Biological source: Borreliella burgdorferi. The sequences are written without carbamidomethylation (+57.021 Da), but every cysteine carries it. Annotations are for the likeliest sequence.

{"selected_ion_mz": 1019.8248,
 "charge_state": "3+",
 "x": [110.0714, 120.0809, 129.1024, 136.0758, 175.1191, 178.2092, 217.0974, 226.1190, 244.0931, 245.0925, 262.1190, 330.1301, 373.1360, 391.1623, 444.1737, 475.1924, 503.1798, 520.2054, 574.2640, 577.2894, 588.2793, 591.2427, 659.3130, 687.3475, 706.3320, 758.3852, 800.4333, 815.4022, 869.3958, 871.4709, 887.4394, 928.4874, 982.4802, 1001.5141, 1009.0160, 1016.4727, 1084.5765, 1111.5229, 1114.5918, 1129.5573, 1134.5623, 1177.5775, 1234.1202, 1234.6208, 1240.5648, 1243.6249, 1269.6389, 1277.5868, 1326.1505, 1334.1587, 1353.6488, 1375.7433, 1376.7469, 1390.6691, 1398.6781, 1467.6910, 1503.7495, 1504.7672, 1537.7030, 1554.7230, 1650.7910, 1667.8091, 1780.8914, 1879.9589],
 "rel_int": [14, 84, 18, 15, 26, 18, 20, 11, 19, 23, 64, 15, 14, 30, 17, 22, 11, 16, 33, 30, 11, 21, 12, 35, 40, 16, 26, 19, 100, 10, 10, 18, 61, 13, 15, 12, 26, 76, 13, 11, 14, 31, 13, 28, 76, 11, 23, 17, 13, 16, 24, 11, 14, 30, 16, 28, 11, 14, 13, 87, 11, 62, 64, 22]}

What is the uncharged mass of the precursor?
The calculation (m/z − 1.00728) × 3 returns 3056.453 Da.

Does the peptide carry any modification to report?
Modifications to report: none.

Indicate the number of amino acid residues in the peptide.
The peptide is 25 residues long.

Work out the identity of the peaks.
110.0714 immonium H; 120.0809 immonium F; 136.0758 immonium Y; 175.1191 y1; 244.0931 internal NE; 245.0925 b2-NH3; 262.1190 b2; 330.1301 internal EEA; 373.1360 internal NEE; 391.1623 b3; 444.1737 internal NEEA; 475.1924 internal SSYH; 503.1798 b4-NH3; 520.2054 b4; 577.2894 y4; 591.2427 b5; 706.3320 y5; 869.3958 y6; 982.4802 y7; 1009.0160 y16++; 1111.5229 y8; 1177.5775 y19++; 1234.1202 y20++; 1234.6208 y20++ isotope; 1240.5648 y9; 1269.6389 y21++; 1277.5868 b11; 1334.1587 y22++; 1353.6488 y10; 1390.6691 b12; 1398.6781 y23++; 1467.6910 y11; 1503.7495 b13; 1504.7672 b13 isotope; 1537.7030 y12-NH3; 1554.7230 y12; 1650.7910 y13-NH3; 1667.8091 y13; 1780.8914 y14; 1879.9589 y15

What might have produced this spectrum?
1. FNEEAISSYHVIISNLEEIYENCKR	99%

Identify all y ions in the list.
y1, y4, y5, y6, y7, y8, y9, y10, y11, y12, y13, y14, y15, y16, y19, y20, y21, y22 and y23.

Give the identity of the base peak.
m/z 869.3958 is labelled y6, which refers to the last 6 residues (YENCKR), charge 1+.